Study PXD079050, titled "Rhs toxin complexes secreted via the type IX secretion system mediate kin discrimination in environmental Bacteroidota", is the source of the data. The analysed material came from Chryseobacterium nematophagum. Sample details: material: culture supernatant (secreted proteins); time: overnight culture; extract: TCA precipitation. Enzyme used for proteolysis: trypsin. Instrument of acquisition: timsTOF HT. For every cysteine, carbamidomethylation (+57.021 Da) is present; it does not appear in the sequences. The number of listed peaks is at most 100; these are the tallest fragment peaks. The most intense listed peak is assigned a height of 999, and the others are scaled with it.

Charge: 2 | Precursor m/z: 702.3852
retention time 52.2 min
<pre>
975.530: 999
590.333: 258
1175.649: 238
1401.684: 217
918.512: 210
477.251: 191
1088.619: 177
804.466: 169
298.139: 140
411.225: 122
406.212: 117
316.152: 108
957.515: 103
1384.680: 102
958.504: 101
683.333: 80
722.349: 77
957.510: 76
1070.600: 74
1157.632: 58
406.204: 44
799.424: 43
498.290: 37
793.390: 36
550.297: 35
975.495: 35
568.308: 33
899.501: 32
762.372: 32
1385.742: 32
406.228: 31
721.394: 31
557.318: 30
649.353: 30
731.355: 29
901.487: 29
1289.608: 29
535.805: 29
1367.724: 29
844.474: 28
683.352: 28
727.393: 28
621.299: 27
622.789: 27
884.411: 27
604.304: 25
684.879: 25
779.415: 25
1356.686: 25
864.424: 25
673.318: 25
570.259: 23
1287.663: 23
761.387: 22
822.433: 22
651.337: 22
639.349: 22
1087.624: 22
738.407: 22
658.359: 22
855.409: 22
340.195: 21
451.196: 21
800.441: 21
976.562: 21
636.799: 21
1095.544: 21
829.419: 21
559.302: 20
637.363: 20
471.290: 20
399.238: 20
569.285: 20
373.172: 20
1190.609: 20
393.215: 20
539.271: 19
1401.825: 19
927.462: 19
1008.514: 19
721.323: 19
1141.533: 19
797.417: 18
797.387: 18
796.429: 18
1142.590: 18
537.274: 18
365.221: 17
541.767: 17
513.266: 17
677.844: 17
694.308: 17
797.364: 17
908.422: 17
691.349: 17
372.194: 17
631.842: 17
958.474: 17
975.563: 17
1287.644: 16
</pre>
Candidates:
#1 DLSIGNTILACVK (prob. 99%)
Chemical formula: C60H106N16O20S; Calculated monoisotopic mass: 1402.7490 Da; Mass error: +4.9 ppm; From protein: Periplasmic beta-glucosidase (bglX, A0A3M7L6Z4); Stretches of unproven order: D1-L2, T7-I8, C11-K13
Interpreted peaks: 298.139 = b3-H2O, 316.152 = b3, 406.212 = y3, 411.225 = b4-H2O, 477.251 = y4, 535.805 = y10-H2O²⁺, 590.333 = y5, 683.333 = b7-H2O, 796.429 = b8-H2O, 804.466 = y7, 901.487 = y8-NH3, 918.512 = y8, 957.515 = y9-H2O, 958.504 = y9-NH3, 975.530 = y9, 1070.600 = y10-H2O, 1088.619 = y10, 1157.632 = y11-H2O, 1175.649 = y11